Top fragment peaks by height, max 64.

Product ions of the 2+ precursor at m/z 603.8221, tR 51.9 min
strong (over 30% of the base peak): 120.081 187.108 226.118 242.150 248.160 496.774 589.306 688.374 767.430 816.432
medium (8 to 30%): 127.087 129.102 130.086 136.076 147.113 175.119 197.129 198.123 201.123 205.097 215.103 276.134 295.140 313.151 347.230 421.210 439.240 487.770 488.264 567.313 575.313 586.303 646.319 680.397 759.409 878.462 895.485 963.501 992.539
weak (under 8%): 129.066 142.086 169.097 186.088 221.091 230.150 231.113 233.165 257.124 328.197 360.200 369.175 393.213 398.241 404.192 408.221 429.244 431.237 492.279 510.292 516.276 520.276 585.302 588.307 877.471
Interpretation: DVPQSIGYVTK
Conf.: 99%
Mods: none; Molecular formula: C54H87N13O18; Monoisotopic mass: 1205.6292 Da; Precursor mass error: +0.4 ppm; Share of listed intensity explained: 61%; Source protein: Ligand-gated channel (GCM10007049_12060, A0A918PTV3); Protein positions: 120-130; Taxon: Echinicola pacifica
Explained peaks: 129.102 y1-H2O, 130.086 y1-NH3, 136.076 imm(Y), 147.113 y1, 187.108 a2, 197.129 internal-VP, 198.123 internal-PQ-CO, 201.123 internal-SI, 215.103 b2, 221.091 internal-GY, 226.118 internal-PQ, 230.150 y2-H2O, 248.160 y2, 295.140 internal-PQS-H2O, 313.151 internal-PQS, 347.230 y3, 421.210 internal-SIGY, 439.240 y8-H2O 2+, 487.770 y9-H2O 2+, 488.264 y9-NH3 2+, 492.279 y4-H2O, 496.774 y9 2+, 510.292 y4, 567.313 y5, 646.319 internal-PQSIGY, 680.397 y6, 767.430 y7, 877.471 y8-H2O, 878.462 y8-NH3, 895.485 y8, 992.539 y9
Apparently also in the isolation window: GALFGAVGTAGQR [z=2] - 129.066 b2, 175.119 y1, 242.150 b3, 360.200 y3, 431.237 y4, 589.306 y6, 688.374 y7, 759.409 y8, 816.432 y9, 963.501 y10

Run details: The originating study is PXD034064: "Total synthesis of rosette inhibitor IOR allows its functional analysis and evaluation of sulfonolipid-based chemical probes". The study examines the function and protein binding partners of the bacterial sulfonolipid IOR-1A, an inhibitor of rosette formation in the choanoflagellate Salpingoeca rosetta. Synthetic photoaffinity IOR probes were applied to live cells or lysates of S. rosetta and of the bacteria Algoriphagus machipongonensis and Echinicola pacifica. After UV crosslinking, probe-bound proteins were enriched and identified by chemical proteomics. Peptides were generated by digestion with trypsin.